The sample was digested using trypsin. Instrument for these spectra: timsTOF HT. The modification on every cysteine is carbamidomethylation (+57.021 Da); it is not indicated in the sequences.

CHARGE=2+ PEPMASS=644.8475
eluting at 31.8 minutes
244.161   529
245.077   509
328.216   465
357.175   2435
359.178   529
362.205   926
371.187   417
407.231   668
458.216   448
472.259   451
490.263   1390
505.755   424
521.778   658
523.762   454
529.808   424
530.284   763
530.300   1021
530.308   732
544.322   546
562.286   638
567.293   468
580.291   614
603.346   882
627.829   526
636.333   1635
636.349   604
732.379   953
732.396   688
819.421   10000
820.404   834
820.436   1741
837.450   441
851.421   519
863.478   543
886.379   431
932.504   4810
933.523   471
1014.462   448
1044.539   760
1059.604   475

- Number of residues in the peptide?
  It contains 11 residues.

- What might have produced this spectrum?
  LDQLSELQSQK (0.99)

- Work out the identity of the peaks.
  362.205: y3 +SQK, 490.263: y4 +Q, 603.346: y5 +L, 732.396: y6 +E, 819.421: y7 +S, 932.504: y8 +L, 357.175: b3 +LDQ, 521.778: y9-H2O++, 636.333: precursor-NH3++

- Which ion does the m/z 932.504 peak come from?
  That peak, m/z 932.504, is y8: the last 8 residues (LSELQSQK), charge 1+.

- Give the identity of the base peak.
  The ion y7 gives the peak at m/z 819.421; it corresponds to the last 7 residues (SELQSQK), charge 1+.

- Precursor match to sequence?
  The theoretical value, m/z 644.8408, yields a relative error of +10.4 ppm.

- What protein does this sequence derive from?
  Chromosome partition protein Smc (NEF87_002888, A0ABY6HSX0), residues 1186 to 1196.